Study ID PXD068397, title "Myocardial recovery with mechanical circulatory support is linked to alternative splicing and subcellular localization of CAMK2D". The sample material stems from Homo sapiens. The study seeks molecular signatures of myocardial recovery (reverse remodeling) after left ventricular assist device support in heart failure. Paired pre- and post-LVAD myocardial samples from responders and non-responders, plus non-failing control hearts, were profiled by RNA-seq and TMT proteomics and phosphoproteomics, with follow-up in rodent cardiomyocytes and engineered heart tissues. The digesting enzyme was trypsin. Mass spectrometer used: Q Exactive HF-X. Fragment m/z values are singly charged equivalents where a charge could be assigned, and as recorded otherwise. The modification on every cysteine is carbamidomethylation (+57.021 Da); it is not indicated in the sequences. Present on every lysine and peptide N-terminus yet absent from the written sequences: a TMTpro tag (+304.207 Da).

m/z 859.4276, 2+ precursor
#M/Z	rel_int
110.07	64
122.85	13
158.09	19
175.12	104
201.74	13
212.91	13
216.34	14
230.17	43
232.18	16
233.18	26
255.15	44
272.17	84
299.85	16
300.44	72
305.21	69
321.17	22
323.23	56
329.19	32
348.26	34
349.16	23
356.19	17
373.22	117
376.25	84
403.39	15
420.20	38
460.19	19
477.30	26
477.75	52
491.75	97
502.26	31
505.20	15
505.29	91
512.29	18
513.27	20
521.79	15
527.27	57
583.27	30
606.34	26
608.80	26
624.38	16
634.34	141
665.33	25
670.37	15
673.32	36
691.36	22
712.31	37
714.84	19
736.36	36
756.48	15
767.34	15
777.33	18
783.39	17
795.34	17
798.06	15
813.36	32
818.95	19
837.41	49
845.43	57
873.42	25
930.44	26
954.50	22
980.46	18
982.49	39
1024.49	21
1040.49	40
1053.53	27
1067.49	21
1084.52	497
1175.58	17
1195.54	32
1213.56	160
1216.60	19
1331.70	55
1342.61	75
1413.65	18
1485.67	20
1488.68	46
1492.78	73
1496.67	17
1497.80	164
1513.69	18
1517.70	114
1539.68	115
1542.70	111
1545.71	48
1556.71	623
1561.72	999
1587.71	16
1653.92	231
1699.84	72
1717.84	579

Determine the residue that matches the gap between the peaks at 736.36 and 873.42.
Delta = 137.06; match: histidine (H) (residue mass 137.06).

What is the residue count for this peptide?
13 residues long.

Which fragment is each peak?
175.12 = y1 +R | 272.17 = y2 +P | 373.22 = y3 +T | 502.26 = y4 +E | 665.33 = y5 +Y | 736.36 = y6 +A | 873.42 = y7 +H | 930.44 = y8 +G | 1084.52 = y10 +PG | 1213.56 = y11 +E | 1342.61 = y12 +E | 376.25 = b1 +A | 505.29 = b2 +E | 634.34 = b3 +E | 845.43 = b6 +PGG | 982.49 = b7 +H | 491.75 = b7(2+) | 1053.53 = b8 +A | 527.27 = b8(2+) | 1216.60 = b9 +Y | 608.80 = b9(2+) | 673.32 = b10(2+) +E | 158.09 = y1-NH3 | 255.15 = y2-NH3 | 356.19 = y3-NH3 | 1067.49 = y10-NH3 | 1195.54 = y11-H2O | 714.84 = b11-H2O(2+) | 348.26 = a1 | 477.30 = a2 | 606.34 = a3 | 954.50 = a7 | 1717.84 = precursor | 349.16 = internal PGGH | 420.20 = internal PGGHA | 583.27 = internal PGGHAY | 110.07 = imm H | 305.21 = tag ion

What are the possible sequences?
AEEPGGHAYETPR (0.99)

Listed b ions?
b1, b2, b3, b6, b7, b8, b9 and b10.

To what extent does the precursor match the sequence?
That is an error of +0.8 ppm, since the calculated m/z is 859.4269.

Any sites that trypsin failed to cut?
No site was missed.